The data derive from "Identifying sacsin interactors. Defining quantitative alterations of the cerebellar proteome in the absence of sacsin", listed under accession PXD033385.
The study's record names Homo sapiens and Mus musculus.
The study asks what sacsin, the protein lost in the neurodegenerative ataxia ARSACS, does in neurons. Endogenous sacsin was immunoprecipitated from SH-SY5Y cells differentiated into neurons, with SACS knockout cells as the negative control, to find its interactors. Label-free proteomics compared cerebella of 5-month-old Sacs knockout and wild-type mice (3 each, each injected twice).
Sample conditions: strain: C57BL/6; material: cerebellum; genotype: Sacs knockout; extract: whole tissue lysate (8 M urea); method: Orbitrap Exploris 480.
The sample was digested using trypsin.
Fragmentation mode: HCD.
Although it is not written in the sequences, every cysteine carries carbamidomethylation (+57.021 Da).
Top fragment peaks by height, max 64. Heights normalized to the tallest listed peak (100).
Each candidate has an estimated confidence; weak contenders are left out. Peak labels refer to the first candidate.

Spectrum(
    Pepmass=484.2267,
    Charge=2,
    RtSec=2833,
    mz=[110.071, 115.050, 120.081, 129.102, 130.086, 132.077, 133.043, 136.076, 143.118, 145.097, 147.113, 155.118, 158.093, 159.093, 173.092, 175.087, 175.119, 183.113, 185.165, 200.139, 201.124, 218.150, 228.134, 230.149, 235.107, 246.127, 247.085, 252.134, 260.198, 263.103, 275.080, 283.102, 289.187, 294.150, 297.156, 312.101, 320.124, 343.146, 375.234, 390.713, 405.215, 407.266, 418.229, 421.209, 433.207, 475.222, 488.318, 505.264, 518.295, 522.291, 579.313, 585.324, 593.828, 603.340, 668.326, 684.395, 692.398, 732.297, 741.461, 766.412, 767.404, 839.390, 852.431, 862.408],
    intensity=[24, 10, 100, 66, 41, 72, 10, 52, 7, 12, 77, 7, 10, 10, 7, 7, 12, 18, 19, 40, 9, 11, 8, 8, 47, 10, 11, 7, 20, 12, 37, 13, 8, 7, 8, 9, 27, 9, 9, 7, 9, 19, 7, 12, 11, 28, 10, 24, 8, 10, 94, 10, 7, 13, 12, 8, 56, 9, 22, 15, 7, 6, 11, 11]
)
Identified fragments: 147.113 y1, 218.150 y2, 289.187 y3, 418.229 y4, 505.264 y5, 668.326 y6, 839.390 y8, 129.102 y1-H2O, 130.086 y1-NH3, 200.139 y2-H2O, 201.124 y2-NH3, 283.102 b3-NH3, 732.297 b7-H2O, 158.093 a2, 475.222 parent-H2O^2, 136.076 imm(Y)
Best match: QGNYSEAAK (prob. 99%)
Share of listed intensity explained: 32%
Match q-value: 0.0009
Precursor neutral mass: 966.439 Da